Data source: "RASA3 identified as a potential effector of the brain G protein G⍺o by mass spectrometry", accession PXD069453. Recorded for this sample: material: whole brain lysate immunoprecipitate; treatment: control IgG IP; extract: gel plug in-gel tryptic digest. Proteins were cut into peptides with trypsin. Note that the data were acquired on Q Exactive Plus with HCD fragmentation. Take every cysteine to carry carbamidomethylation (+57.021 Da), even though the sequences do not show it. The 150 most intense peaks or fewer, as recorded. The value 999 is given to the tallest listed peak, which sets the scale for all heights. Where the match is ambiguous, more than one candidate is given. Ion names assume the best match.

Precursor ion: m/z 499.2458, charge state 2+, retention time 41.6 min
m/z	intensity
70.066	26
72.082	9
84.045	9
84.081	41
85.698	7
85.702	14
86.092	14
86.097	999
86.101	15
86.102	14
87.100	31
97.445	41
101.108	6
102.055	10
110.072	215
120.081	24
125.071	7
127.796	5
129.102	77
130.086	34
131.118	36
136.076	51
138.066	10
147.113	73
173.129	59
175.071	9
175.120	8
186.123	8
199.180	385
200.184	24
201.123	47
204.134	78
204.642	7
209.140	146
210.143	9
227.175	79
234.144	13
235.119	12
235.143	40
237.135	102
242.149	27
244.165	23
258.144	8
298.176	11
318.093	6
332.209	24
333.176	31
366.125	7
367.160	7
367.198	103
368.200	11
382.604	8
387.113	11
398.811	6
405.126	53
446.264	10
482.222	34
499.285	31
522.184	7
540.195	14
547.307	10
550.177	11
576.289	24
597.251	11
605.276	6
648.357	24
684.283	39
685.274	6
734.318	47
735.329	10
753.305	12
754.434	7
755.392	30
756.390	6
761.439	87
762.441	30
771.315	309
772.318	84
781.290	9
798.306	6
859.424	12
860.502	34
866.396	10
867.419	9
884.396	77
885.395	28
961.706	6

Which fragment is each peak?
147.113 y1
204.134 y2
367.198 y3
482.222 y4
597.251 y5
684.283 y6
771.315 y7
884.396 y8
227.175 b2
129.102 y1-H2O
130.086 y1-NH3
186.123 y2-H2O
753.305 y7-H2O
866.396 y8-H2O
199.180 a2
173.129 LS-CO internal
175.071 SS internal
201.123 LS internal
318.093 SDD internal
405.126 SSDD internal
84.081 Imm-K-NH3
86.097 Imm-L/I
101.108 Imm-K
136.076 Imm-Y
87.100 Imm-L/I iso1
200.184 a2 iso1
368.200 y3 iso1
772.318 y7 iso1
885.395 y8 iso1

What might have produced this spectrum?
ILSSDDYGK (very high)

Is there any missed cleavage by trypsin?
Missed cleavages: none.

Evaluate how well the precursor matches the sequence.
The theoretical m/z is 499.2455, which gives an error of +0.7 ppm.